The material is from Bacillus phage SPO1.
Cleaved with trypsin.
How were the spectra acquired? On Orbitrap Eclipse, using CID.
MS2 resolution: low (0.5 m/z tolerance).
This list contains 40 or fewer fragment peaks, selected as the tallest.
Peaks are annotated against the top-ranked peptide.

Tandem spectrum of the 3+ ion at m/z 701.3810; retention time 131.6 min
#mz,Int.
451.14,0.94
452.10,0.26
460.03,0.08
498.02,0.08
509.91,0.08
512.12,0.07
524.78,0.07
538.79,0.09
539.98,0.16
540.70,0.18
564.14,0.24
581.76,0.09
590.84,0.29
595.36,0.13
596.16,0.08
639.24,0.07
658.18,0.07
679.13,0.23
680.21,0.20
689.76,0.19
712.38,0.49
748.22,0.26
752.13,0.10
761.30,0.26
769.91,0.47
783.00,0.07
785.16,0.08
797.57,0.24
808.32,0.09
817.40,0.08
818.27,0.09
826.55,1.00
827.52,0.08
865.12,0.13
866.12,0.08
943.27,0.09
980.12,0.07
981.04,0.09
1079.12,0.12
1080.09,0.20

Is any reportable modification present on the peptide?
Yes. Present: a TMTpro tag on the N-terminus and a TMTpro tag on K13.

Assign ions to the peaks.
| m/z | ion |
|---|---|
| 451.14 | y1 |
| 452.10 | y1 13C |
| 512.12 | y6++ |
| 539.98 | b7++ |
| 564.14 | y2 |
| 581.76 | b8-H2O++ |
| 590.84 | b8++ |
| 679.13 | y3 |
| 712.38 | b10++ |
| 752.13 | b4 |
| 769.91 | b11++ |
| 808.32 | y4 |
| 817.40 | b12-H2O++ |
| 826.55 | b12++ |
| 865.12 | b5 |
| 866.12 | b5 13C |
| 980.12 | b6 |

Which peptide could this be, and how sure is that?
  (tmtpro)-NGEFIDVTNEDLK(tmtpro), probability 99%